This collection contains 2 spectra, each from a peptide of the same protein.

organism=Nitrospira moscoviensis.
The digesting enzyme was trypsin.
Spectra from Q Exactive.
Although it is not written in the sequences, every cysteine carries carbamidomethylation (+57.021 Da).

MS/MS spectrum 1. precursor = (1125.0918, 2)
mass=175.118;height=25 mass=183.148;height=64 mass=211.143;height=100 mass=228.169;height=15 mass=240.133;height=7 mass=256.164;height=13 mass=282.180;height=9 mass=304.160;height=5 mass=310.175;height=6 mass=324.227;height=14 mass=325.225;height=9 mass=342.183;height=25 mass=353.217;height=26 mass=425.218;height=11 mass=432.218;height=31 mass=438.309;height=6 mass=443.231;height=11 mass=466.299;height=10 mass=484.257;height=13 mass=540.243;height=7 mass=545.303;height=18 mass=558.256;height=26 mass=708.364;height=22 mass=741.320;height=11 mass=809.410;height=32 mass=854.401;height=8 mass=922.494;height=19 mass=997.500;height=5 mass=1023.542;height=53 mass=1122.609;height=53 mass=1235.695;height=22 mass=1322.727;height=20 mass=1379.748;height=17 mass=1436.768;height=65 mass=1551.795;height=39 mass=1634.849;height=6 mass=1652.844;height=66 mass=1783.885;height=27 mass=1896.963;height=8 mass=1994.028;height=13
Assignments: y1 = 175.118; int. LP-CO = 183.148; int. LP = 211.143; a3 = 228.169; b3 = 256.164; int. ALP = 282.180; y2 = 304.160; int. LPL = 324.227; int. PLM = 342.183; b4 = 353.217; y4 = 432.218; a5 = 438.309; int. PLMT = 443.231; b5 = 466.299; y5 = 545.303; int. PLMTD = 558.256; y6 = 708.364; y7 = 809.410; y8 = 922.494; y9 = 1023.542; y10 = 1122.609; y11 = 1235.695; y12 = 1322.727; y13 = 1379.748; y14 = 1436.768; y15 = 1551.795; y16 = 1652.844; y17 = 1783.885; y18 = 1896.963; y19 = 1994.028
Peptide: AALPLMTDGGSIVTLTYLGAER - 0.99

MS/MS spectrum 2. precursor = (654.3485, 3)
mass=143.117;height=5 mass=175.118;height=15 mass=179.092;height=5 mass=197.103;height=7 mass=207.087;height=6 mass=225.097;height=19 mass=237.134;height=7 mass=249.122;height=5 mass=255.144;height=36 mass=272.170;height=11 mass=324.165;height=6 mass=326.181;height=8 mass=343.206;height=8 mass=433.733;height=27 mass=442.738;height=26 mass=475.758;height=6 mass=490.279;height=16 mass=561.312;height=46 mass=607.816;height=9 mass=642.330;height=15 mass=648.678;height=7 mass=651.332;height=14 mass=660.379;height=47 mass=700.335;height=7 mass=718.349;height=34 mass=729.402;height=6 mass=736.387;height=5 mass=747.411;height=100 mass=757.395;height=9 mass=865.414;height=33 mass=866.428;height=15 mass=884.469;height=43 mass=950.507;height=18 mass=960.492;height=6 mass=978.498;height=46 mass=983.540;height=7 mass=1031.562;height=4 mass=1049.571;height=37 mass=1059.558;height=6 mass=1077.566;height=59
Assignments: y1 = 175.118; int. HS-CO = 197.103; int. HS-H2O = 207.087; int. HS = 225.097; int. VH = 237.134; a2 = 249.122; y2-NH3 = 255.144; y2 = 272.170; int. VHS = 324.165; y3-NH3 = 326.181; y3 = 343.206; y8-H2O 2+ = 433.733; y8 2+ = 442.738; y4 = 490.279; y5 = 561.312; b10 2+ = 607.816; b11-H2O 2+ = 642.330; parent-NH3 3+ = 648.678; b11 2+ = 651.332; y6 = 660.379; b6-H2O = 700.335; b6 = 718.349; y7-H2O = 729.402; b13 2+ = 736.387; y7 = 747.411; b7 = 865.414; y8 = 884.469; a8 = 950.507; b8-H2O = 960.492; b8 = 978.498; y9 = 983.540; a9 = 1049.571; b9-H2O = 1059.558; b9 = 1077.566
Peptide: EFGRLDFLVHSVAFAPR - 0.99

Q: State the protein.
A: Enoyl-[acyl-carrier-protein] reductase [NADH] (fabI, A0A0K2G6S1).

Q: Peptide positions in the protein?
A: EFGRLDFLVHSVAFAPR (80-96), AALPLMTDGGSIVTLTYLGAER (128-149).

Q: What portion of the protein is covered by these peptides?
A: They cover 39 of 259 residues (15%).